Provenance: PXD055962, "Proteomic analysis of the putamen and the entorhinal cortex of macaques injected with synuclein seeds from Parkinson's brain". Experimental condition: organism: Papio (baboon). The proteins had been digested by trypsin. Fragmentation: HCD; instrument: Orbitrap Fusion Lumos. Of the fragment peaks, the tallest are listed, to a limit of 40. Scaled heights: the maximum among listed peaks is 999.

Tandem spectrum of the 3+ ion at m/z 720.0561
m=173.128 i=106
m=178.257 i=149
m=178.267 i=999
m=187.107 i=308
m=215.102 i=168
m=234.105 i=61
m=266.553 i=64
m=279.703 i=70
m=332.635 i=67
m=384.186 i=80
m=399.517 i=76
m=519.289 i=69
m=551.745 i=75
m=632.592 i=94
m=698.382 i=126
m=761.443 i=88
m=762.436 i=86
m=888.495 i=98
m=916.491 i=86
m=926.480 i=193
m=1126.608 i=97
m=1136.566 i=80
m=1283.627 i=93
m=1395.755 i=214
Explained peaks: 888.495 -> y7; 1395.755 -> y12; 698.382 -> y12^2; 762.436 -> y13^2 +K; 215.102 -> b2 +DV; 187.107 -> a2
Sequence: DVLGYSKPPEALQLMQQLK
Confidence: uncertain